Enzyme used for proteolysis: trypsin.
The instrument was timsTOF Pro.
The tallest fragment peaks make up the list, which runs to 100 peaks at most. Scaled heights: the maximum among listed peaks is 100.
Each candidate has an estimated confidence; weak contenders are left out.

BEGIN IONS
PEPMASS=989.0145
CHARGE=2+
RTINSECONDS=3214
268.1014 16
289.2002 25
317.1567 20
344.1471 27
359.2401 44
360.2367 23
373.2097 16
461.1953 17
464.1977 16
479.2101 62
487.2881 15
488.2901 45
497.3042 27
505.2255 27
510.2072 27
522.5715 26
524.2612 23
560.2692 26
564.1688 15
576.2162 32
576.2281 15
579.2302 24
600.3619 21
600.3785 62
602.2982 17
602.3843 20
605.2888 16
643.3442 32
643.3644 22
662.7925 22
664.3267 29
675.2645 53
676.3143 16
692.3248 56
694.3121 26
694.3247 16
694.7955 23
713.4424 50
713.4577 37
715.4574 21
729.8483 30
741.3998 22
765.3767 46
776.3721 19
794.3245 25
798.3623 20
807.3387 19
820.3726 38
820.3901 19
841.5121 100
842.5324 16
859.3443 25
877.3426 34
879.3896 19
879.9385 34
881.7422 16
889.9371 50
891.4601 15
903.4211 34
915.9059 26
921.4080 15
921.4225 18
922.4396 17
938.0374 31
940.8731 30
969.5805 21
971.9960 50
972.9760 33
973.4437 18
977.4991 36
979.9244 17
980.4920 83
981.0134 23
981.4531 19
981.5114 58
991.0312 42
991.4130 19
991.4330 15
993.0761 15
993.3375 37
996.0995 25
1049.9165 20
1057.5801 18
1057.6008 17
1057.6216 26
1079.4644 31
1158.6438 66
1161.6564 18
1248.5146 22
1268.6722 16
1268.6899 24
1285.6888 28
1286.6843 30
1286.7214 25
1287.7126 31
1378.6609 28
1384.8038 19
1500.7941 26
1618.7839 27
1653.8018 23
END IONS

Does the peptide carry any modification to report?
None to report.

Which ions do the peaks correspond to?
* 359.2401 = y3 +ALR
* 487.2881 = y4 +Q
* 600.3785 = y5 +L
* 713.4577 = y6 +I
* 841.5121 = y8 +GA
* 969.5805 = y9 +Q
* 643.3644 = y12(2+) +QTS
* 1384.8038 = y13 +V
* 479.2101 = b4
* 692.3248 = b6 +NV
* 820.3901 = b7 +Q
* 921.4225 = b8 +T
* 1618.7839 = b15
* 1268.6899 = y12-NH3
* 741.3998 = y14-NH3(2+)
* 879.9385 = y16-H2O(2+)
* 461.1953 = b4-H2O
* 576.2281 = b5-NH3
* 903.4211 = b8-H2O
* 991.4330 = b9-NH3
* 664.3267 = a6
* 980.4920 = parent-NH3(2+)

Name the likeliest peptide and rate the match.
LSDYNVQTSQGAILQALR
P(correct): 0.99

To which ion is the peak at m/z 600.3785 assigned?
That's y5 at m/z 600.3785, in other words the last 5 residues (LQALR), charge 1+.